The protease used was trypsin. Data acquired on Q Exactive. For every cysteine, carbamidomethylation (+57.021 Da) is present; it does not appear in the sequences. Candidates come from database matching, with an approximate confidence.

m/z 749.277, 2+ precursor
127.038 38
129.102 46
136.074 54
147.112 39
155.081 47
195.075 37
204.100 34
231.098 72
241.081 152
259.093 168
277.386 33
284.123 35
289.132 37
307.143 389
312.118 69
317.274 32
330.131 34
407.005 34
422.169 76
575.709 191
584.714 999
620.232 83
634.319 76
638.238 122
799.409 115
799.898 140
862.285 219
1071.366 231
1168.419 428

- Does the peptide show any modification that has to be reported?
  No modification to report.

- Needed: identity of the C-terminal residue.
  Lysine (K)

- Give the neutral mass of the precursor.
  1496.539 Da = 2 × (m/z − 1.00728).

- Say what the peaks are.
  m/z 147.112: y1 +K
m/z 307.143: y2 +C
m/z 422.169: y3 +D
m/z 638.238: y5 +TD
m/z 1071.366: y9
m/z 1168.419: y10 +P
m/z 584.714: y10++
m/z 620.232: y11++ +A
m/z 259.093: b2 +EE
m/z 330.131: b3 +A
m/z 129.102: y1-H2O
m/z 289.132: y2-H2O
m/z 575.709: y10-H2O++
m/z 241.081: b2-H2O
m/z 312.118: b3-H2O
m/z 231.098: a2
m/z 155.081: internal PG

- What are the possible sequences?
  1) EEAPGSCETDDCK, firm

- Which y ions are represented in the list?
  y1, y2, y3, y5, y9, y10 and y11.